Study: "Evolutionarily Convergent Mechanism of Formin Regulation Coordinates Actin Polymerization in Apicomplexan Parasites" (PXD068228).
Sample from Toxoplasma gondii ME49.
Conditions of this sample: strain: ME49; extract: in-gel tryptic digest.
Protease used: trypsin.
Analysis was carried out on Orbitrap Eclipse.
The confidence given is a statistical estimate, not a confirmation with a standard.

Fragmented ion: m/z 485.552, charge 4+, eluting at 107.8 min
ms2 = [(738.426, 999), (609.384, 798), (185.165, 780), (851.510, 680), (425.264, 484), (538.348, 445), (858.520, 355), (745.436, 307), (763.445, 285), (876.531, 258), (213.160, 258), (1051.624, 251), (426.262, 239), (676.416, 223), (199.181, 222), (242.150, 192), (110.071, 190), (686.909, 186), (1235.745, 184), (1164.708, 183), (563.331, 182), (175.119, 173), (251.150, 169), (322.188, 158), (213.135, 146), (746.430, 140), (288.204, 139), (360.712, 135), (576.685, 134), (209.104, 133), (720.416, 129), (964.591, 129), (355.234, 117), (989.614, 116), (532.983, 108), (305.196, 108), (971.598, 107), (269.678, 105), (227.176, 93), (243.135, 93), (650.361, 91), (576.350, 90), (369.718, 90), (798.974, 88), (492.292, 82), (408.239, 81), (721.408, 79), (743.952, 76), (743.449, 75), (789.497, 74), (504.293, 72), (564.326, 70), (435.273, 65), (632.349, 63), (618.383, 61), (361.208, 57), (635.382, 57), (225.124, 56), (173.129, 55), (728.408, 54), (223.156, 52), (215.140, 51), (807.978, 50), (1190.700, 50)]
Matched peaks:
- 110.071: immonium H
- 175.119: y1
- 185.165: a2
- 199.181: int LI-CO
- 209.104: int HA
- 213.135: y3++
- 213.160: b2
- 215.140: int LE-CO
- 223.156: int LH-CO
- 225.124: int LE-H2O
- 227.176: int LI
- 242.150: int IQ
- 243.135: int LE
- 251.150: int LH
- 269.678: y4++
- 288.204: y2
- 305.196: y5++
- 322.188: int LHA
- 355.234: int LIQ
- 360.712: y6-H2O++
- 361.208: y6-NH3++
- 369.718: y6++
- 408.239: y3-NH3
- 425.264: y3
- 426.262: y7++
- 435.273: int LHAL
- 492.292: int IQLH
- 538.348: y4
- 576.350: y15+++
- 576.685: y15+++ 13C
- 609.384: y5
- 618.383: y11++
- 686.909: y12++
- 720.416: y6-H2O
- 738.426: y6
- 743.449: y13++
- 743.952: y13++ 13C
- 851.510: y7
- 964.591: y8
- 1051.624: y9
- 1164.708: y10
- 1235.745: y11
Peptide call: VLIQLHALSILEALHLR
P(correct): 0.99
Modifications: none; Bonds covered: 14 of 16; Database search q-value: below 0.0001; Protein: Myosin-D (Q9XYF6); Protein positions: 682-698; Protein's organism: Toxoplasma gondii